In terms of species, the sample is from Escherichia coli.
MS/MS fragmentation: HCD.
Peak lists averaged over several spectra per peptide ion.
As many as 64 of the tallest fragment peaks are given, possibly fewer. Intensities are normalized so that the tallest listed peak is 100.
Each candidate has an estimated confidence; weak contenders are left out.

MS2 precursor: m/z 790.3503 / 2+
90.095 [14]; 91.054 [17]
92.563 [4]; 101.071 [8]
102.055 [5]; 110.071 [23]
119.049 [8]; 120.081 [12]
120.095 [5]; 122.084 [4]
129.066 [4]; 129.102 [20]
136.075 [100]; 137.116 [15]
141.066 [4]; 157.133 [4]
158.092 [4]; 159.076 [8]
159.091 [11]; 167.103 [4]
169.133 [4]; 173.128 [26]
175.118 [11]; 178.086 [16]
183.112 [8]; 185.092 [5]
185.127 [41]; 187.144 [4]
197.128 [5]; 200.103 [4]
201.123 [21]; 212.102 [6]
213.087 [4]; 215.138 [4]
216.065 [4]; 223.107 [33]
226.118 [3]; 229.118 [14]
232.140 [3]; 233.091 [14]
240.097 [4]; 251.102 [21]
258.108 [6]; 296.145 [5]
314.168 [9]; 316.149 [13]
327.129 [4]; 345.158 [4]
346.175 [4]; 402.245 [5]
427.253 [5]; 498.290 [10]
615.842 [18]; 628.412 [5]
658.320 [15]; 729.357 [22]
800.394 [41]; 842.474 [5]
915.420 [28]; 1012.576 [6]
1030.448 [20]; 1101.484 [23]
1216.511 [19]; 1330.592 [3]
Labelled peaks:
185.127 y1
314.168 y2
427.253 y3
498.290 y4
658.320 y5
729.357 y6
800.394 y7
915.420 y8
1030.448 y9
1101.484 y10
1216.511 y11
251.102 b2
233.091 b2-H2O
346.175 b3-H2O
223.107 a2
173.128 internal-SL-CO
183.112 internal-SL-H2O
201.123 internal-SL
229.118 internal-LD
258.108 internal-DAA
316.149 internal-SLD
345.158 internal-C(cam)AI
102.055 imm(E)
136.075 imm(Y)
Rank 1: YSLDADDAAC(cam)AIER(+10) (prob. 99%)
Modifications: carbamidomethylation on C10 and a heavy SILAC label on R14
Formula: C58[13C]6H100N14[15N]4O26S
Share of listed intensity explained: 63%
Backbone bonds with an ion: 12 of 13
From protein: 3-isopropylmalate dehydrogenase (leuB, P30125)
Protein positions: 311-324